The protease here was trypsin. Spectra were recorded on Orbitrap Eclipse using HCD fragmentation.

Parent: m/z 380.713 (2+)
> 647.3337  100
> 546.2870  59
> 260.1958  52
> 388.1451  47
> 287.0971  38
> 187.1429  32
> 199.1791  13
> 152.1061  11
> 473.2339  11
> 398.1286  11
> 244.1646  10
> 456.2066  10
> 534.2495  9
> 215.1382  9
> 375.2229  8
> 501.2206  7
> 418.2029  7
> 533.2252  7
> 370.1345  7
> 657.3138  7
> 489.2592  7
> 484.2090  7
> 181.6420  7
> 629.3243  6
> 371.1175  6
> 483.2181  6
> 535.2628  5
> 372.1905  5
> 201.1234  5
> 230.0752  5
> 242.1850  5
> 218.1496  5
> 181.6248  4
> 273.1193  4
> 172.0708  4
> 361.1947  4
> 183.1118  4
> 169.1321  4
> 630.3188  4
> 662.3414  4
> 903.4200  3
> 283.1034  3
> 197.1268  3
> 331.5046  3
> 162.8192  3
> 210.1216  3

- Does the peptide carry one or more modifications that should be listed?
  No modifications to list.

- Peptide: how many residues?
  Residues: 7.

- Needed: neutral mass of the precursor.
  Result 759.411 Da; calc: (m/z − 1.00728) × 2.

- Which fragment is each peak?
  260.20: y2+ +IK, 375.22: y3+ +D, 546.29: y5+ +GN, 647.33: y6+ +T, 215.14: b2+ +LT, 242.19: y2-H2O+, 629.32: y6-H2O+, 197.13: b2-H2O+, 483.22: b5-H2O+, 187.14: a2+, 244.16: a3+, 172.07: int(GN), 230.08: int(ND), 273.12: int(TGN), 287.10: int(GND), 388.15: int(TGND)

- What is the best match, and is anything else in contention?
  LTGNDIK
Chance of being right: 98%

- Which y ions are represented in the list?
  y2, y3, y5 and y6.

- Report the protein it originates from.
  Serine/threonine-protein kinase TOR1 (TOR1, P35169), residues 2429 to 2435.

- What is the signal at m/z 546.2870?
  You are looking at y5+ at m/z 546.2870, which corresponds to the last 5 residues (GNDIK), charge 1+.

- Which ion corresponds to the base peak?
  m/z 647.3337 is identified as y6+, representing the last 6 residues (TGNDIK), charge 1+.